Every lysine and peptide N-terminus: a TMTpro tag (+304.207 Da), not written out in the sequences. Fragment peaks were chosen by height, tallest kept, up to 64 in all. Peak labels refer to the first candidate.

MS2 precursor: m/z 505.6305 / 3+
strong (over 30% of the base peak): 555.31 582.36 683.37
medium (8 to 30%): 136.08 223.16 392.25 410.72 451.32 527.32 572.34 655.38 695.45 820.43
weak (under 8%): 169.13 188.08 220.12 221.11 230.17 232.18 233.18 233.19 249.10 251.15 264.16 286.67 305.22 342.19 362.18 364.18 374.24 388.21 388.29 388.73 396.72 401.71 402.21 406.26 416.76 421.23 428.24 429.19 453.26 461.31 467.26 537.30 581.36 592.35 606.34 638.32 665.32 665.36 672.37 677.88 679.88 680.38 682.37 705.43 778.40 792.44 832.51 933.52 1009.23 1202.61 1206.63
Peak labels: y1 451.32, y2 582.36, y3 695.45, y4 832.51, y4++ 416.76, b1 392.25, b2 555.31, b3 683.37, b4 820.43, b4++ 410.72, b5 933.52, b5++ 467.26, b2-H2O 537.30, b3-H2O 665.36, b4-H2O++ 401.71, b4-NH3++ 402.21, a2 527.32, a3 655.38, a4 792.44, HI-CO internal 223.16, HI internal 251.15, YQH internal 429.19, immonium Y 136.08, intact tag 305.22
Best match: SYQHIMK, 99%
Molecular formula: C56[13C]14H113N13[15N]4O17S
Intensity explained: 79%
Bonds covered: 6 of 6
From protein: Ras-related protein Rab-15 (Rab15, Q8K386)
Position in protein: 95-101
Species: Mus musculus
Residues whose order the peaks leave open: none

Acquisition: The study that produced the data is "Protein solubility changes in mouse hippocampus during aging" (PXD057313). Sample: Mus musculus. Enzyme used for proteolysis: trypsin. Measured on Orbitrap Exploris 480 (HCD).